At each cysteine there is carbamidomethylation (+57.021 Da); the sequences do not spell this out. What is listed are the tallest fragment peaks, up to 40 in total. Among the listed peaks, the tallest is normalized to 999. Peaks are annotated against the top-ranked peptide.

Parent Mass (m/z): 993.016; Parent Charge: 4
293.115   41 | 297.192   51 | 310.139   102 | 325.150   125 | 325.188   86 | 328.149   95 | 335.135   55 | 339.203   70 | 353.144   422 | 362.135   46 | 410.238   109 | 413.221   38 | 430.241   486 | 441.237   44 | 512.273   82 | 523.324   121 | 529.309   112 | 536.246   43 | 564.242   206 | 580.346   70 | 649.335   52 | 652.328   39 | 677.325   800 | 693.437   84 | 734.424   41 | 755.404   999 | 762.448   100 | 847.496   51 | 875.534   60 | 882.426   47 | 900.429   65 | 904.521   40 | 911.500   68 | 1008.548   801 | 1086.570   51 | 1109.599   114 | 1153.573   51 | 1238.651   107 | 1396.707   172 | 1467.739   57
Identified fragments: 293.115 is int. YE, 310.139 is int. PET-H2O, 325.150 is a4, 325.188 is int. PNI, 328.149 is int. PET, 335.135 is b4-H2O, 339.203 is int. PIQ, 353.144 is b4, 410.238 is int. PIQA, 430.241 is y4, 441.237 is int. LPET, 512.273 is int. PETLA, 523.324 is int. PIQAI, 529.309 is y5, 536.246 is a6, 564.242 is b6, 580.346 is int. PIQAIG, 649.335 is a7, 677.325 is b7, 755.404 is y7, 911.500 is y9, 1008.548 is y10, 1109.599 is y11, 1396.707 is y14, 1467.739 is y15
Proposed peptide: (-17.03)-QPGSPNIPIQAIGLSLYESLPETLAGTETPGVPEVPGTR
Confidence: strong
Theoretical neutral mass: 3968.0419 Da
Matched intensity: 86%
Bonds covered: 11 of 38
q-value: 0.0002
Neutral mass: 3968.035 Da
Order taken from the database: Q1-S4, P5-N6, P8-L24, G26-E28, G31-V32, P33-E34, P36-R39

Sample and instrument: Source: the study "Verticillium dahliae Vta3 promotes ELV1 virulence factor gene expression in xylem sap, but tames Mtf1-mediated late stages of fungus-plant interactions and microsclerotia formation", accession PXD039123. Organism of origin: Verticillium dahliae JR2. Recorded for this sample: strain: JR2; material: mycelium; medium: potato dextrose medium; time: 5 days growth; extract: GFP-Trap pull-down eluate. Cleavage enzyme: trypsin. MS used: Q Exactive HF. Peaks come from MaxQuant's processed lists, in which most multiply charged fragments are given as 1+.